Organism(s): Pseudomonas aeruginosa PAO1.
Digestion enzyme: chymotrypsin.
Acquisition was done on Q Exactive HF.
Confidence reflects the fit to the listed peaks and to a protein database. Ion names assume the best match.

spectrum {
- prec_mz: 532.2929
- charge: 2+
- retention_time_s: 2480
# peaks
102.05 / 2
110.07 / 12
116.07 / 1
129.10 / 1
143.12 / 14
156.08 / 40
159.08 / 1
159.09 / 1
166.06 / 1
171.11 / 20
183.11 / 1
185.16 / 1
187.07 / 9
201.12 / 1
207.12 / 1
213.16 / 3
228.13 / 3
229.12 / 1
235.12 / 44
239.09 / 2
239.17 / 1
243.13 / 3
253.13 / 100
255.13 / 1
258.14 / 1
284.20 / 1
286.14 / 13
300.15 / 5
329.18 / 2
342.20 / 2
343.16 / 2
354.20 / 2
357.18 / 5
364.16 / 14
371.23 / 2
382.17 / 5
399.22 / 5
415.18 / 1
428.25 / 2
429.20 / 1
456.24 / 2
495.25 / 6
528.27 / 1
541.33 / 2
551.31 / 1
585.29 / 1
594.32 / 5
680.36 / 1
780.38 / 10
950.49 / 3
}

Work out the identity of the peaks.
y2: 253.13
y2-H2O: 235.12
y1: 156.08
b2: 171.11
a2: 143.12
y3-H2O: 364.16
int(GEV): 286.14
imm. H: 110.07
y7: 780.38
int(GE): 187.07
y4: 495.25
int(IGE): 300.15
y3: 382.17
int(IGEV): 399.22
int(GIGE): 357.18
y5: 594.32
int(LE): 243.13
y9: 950.49
int(VL): 213.16
int(GIG): 228.13
int(EVL): 342.20
imm. E: 102.05
int(EV): 229.12
int(VL-CO): 185.16
int(GE-CO): 159.08
int(EV-CO): 201.12
b6-H2O: 551.31
b3: 284.20

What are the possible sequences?
IGIGEVLEPH
ID confidence: 0.99
Alternative assignments: none

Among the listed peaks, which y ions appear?
y1, y2, y3, y4, y5, y7 and y9.

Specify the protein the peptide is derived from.
Putative 2C-like protein phosphatase (PA4673.14, C6JW52), residues 191 to 200.